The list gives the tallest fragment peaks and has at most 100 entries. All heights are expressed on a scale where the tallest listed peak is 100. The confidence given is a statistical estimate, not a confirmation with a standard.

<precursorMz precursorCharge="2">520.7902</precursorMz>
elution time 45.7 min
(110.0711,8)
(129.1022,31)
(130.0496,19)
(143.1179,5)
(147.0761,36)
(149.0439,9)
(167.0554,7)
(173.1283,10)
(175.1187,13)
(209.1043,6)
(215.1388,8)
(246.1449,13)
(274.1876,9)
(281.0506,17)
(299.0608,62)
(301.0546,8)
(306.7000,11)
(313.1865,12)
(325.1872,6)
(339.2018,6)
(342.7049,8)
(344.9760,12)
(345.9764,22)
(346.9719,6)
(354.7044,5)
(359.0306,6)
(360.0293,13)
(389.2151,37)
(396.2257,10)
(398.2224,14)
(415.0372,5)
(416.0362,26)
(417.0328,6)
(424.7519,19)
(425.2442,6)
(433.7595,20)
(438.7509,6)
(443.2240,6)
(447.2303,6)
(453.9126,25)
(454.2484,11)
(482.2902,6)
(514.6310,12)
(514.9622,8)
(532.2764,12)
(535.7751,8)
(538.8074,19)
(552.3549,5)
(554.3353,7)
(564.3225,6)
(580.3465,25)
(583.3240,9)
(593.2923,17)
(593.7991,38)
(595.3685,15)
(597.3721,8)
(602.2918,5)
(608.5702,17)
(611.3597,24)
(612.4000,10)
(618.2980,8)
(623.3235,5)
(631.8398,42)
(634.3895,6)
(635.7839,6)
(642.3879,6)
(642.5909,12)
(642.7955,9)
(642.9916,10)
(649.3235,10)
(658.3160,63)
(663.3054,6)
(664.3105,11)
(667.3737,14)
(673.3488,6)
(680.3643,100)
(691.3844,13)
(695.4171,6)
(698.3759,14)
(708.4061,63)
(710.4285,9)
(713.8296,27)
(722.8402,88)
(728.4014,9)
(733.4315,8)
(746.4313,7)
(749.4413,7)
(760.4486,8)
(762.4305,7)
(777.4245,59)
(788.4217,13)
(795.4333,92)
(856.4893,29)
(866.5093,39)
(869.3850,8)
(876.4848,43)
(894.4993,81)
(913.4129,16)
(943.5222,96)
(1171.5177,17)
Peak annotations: 130.0496 [y1-17], 147.0761 [y1], 246.1449 [y2], 313.1865 [b3], 339.2018 [internal PLQ], 354.7044 [b7^2+], 389.2151 [b8-18^2+], 396.2257 [internal GPLQ], 398.2224 [b8^2+], 438.7509 [b9-18^2+], 443.2240 [y4-18], 552.3549 [a6], 580.3465 [b6], 691.3844 [b7-17], 708.4061 [b7], 728.4014 [y7], 777.4245 [b8-18], 795.4333 [b8], 856.4893 [y8], 866.5093 [a9], 876.4848 [b9-18], 894.4993 [b9], 943.5222 [y9]
Hits:
#1 PSKGPLQSVQ [very high, 99%]
Elemental formula: C45H77N13O15
Precursor mass error: -0.3 ppm
Backbone bonds with an ion: 7 of 9
Protein match: Small ribosomal subunit protein uS9 (Rps16, P14131)
Protein's organism: Mus musculus
Measured neutral mass: 1039.566 Da
Residues whose order the peaks leave open: G4-L6

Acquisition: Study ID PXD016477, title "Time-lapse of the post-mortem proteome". Sample from Mus musculus. Recorded for this sample: strain: CBB6F1; material: mandible (dentary); genotype: wild type; treatment: post-mortem at 21 °C; time: 24 h post-mortem. Proteins were cut into peptides with trypsin. Run on Q Exactive.